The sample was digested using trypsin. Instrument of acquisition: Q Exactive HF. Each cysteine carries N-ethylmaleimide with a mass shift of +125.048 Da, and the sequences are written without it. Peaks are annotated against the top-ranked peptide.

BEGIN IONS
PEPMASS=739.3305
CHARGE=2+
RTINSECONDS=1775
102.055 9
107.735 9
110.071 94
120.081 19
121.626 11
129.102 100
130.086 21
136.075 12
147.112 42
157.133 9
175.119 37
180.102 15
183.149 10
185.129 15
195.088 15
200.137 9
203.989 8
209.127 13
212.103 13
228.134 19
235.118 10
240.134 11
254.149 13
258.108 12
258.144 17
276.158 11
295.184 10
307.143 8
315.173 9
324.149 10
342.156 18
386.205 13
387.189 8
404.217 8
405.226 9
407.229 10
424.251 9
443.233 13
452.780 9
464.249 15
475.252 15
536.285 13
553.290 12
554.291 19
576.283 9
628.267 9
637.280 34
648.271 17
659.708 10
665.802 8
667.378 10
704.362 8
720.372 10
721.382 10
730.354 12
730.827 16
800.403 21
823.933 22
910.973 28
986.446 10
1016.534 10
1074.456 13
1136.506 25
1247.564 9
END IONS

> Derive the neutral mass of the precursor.
Subtract 1.00728 from the m/z and multiply the result by 2: 1476.646 Da.

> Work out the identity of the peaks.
[(147.112, "y1 +K"), (276.158, "y2 +E"), (404.217, "y3 +Q"), (475.252, "y4 +A"), (704.362, "y6 +QT"), (1136.506, "y9 +GCF"), (637.280, "y10(2+) +H"), (665.802, "y11(2+) +G"), (342.156, "b3 +FGH"), (1074.456, "b9"), (129.102, "y1-18"), (130.086, "y1-17"), (258.144, "y2-18"), (386.205, "y3-18"), (387.189, "y3-17"), (324.149, "b3-18"), (730.827, "parent-17(2+)"), (102.055, "E immonium"), (110.071, "H immonium"), (120.081, "F immonium")]

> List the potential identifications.
FGHGCFQTAQEK
Est. probability: 99%

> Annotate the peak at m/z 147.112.
For m/z 147.112, the assignment is y1: the last residue (K), charge 1+.

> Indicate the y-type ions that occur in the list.
y1, y2, y3, y4, y6, y9, y10 and y11.

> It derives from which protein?
60S ribosomal protein L3-like (Rpl3l, D4A9G1), residues 374 to 385 (other genes whose proteins hold it: 1).